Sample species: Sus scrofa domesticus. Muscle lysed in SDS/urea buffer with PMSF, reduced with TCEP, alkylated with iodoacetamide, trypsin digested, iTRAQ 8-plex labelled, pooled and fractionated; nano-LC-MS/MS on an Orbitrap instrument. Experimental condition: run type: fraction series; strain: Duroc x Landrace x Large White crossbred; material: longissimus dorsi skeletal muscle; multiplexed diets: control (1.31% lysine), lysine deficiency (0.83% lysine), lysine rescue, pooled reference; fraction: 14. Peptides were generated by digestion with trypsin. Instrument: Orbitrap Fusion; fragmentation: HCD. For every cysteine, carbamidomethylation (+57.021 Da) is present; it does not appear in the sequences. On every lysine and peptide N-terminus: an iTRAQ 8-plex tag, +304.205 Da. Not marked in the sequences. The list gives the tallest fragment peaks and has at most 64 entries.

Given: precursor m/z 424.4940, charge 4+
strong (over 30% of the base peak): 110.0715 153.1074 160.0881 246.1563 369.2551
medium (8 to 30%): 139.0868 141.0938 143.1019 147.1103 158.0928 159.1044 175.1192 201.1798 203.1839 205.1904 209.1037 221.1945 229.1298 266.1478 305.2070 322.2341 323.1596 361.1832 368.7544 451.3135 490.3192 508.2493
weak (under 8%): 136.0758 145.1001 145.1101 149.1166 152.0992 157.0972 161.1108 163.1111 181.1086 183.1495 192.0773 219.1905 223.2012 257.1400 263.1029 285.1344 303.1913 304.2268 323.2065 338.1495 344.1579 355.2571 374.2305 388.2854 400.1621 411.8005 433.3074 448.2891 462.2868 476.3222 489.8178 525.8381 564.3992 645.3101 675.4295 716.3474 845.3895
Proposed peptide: KIEAHFDAR
Estimated confidence: 0.90
PTMs: only the fixed ones | Measured neutral mass: 1693.947 Da | Order not shown by the fragments: none
Peaks accounted for: 110.07 is immonium H, 158.09 is y1-NH3, 175.12 is y1, 181.11 is int(AH-CO), 209.10 is int(AH), 229.13 is y2-NH3, 246.16 is y2, 257.14 is int(HF-CO), 263.10 is int(FD), 285.13 is int(HF), 323.16 is y5^2, 344.16 is y3-NH3, 361.18 is y3, 369.26 is b1^2, 400.16 is int(HFD), 490.32 is b3^2, 508.25 is y4, 525.84 is b4^2, 645.31 is y5, 716.35 is y6, 845.39 is y7